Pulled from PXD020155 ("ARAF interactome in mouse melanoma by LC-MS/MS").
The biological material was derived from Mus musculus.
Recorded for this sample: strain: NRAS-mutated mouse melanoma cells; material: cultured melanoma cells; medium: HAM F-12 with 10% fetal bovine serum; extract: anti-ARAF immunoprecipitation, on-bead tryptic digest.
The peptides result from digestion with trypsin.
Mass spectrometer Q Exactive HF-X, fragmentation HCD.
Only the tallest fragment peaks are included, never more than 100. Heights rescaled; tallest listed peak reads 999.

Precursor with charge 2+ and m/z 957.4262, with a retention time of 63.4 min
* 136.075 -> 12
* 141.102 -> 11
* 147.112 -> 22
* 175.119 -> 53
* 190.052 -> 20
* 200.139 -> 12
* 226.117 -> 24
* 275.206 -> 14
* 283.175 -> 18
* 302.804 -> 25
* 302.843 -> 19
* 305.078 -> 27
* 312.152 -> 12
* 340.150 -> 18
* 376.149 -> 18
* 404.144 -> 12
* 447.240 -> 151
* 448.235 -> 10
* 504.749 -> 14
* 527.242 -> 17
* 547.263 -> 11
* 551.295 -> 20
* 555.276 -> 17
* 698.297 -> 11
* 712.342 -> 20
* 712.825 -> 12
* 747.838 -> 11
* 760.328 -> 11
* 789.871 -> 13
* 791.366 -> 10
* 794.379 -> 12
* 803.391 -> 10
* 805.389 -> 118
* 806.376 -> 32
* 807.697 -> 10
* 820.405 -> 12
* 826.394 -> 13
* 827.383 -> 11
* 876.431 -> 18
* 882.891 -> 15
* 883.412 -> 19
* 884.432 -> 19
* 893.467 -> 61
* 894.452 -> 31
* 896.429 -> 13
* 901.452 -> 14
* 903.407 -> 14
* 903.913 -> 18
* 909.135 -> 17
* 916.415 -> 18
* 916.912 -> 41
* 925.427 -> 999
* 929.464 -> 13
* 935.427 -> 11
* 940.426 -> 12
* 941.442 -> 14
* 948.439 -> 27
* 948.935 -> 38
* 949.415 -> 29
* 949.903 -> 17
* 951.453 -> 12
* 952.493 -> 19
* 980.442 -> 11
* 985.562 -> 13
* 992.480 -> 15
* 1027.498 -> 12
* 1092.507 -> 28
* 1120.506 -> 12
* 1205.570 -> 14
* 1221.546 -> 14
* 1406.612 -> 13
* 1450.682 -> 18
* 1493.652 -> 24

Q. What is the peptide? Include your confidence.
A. [+42.0106]-M[+15.9949]DVSGQETDWRSAAFR
Confidence: 99%

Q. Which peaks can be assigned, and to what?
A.
parent-CH4SO++: 925.43
y4-NH3: 447.24
y14++: 805.39
y7: 893.47
y1: 175.12
parent-H2O++ isotope: 948.94
y9-NH3: 1092.51
b2: 305.08
parent-H2O++: 948.44
y13-NH3: 1493.65
y12++: 712.34
b1: 190.05
y5: 551.30
b3-CH4SO: 340.15
a3: 376.15
y7-NH3: 876.43
y9++: 555.28
y10-NH3: 1221.55
y8++: 504.75
b3: 404.14